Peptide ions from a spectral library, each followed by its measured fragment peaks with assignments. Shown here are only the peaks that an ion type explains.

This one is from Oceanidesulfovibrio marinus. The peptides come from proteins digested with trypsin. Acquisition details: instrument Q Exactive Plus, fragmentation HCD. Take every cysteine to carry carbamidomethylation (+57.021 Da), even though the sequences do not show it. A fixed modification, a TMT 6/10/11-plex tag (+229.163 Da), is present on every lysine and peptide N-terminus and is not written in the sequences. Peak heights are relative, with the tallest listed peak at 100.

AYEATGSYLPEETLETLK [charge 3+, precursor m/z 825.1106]
136.076(75) = Y immonium
187.144(4) = internal TL-CO
199.107(14) = internal PE-CO
215.139(6) = internal TL
227.102(39) = internal PE
230.170(17) = whole tag
243.134(4) = internal LE
338.134(11) = internal PEE-H2O
356.144(43) = internal PEE
376.275(100) = y1+
409.171(5) = internal TGSY
457.192(18) = internal PEET
489.359(41) = y2+
570.275(6) = internal PEETL
590.407(51) = y3+
593.311(10) = b3+
635.858(8) = y9-H2O++
644.863(12) = y9++
664.349(13) = b4+
699.319(8) = internal PEETLE
701.442(9) = y4-H2O+
719.450(55) = y4+
765.397(9) = b5+
774.418(6) = y11-NH3++
822.418(8) = b6+
832.533(18) = y5+
891.440(27) = b7-H2O+
909.451(26) = b7+
933.581(13) = y6+
1054.503(18) = b8-H2O+
1062.624(6) = y7+
1072.514(40) = b8+
1157.607(4) = a9+
1185.598(80) = b9+
1270.707(6) = y9-H2O+
1288.719(32) = y9+
How sure: almost certain

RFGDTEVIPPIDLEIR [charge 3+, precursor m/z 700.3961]
120.081(11) = F immonium
175.118(21) = y1+
183.149(11) = internal IP-CO
211.144(5) = internal IP
230.170(32) = whole tag
288.202(33) = y2+
353.197(36) = b4++
423.224(11) = internal PPID
428.250(19) = y7++
468.242(67) = b6++
476.776(100) = y8++
517.777(82) = b7++
530.329(24) = y4+
574.318(60) = b8++
622.845(6) = b9++
645.355(8) = y5+
665.352(8) = internal PPIDLE
705.387(7) = b4+
758.442(6) = y6+
785.425(6) = b12++
855.493(34) = y7+
935.474(17) = b6+
952.546(97) = y8+
1006.553(6) = a7+
1034.546(26) = b7+
1065.629(6) = y9+
1119.635(20) = a8+
1147.632(23) = b8+
1394.794(5) = y12+
How sure: almost certain

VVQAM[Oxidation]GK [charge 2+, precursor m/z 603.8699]
230.170(17) = whole tag
301.244(6) = a1+
329.238(10) = b1+
376.275(17) = y1+
400.312(1) = a2+
428.307(5) = b2+
433.297(4) = y2+
516.335(2) = y3-CH4SO+
556.366(3) = b3+
571.869(100) = precursor-CH4SO++
580.334(1) = y3+
587.372(2) = y4-CH4SO+
627.402(2) = b4+
651.369(1) = y4+
715.434(2) = y5-CH4SO+
779.428(1) = y5+
814.500(3) = y6-CH4SO+
878.502(2) = y6+
How sure: almost certain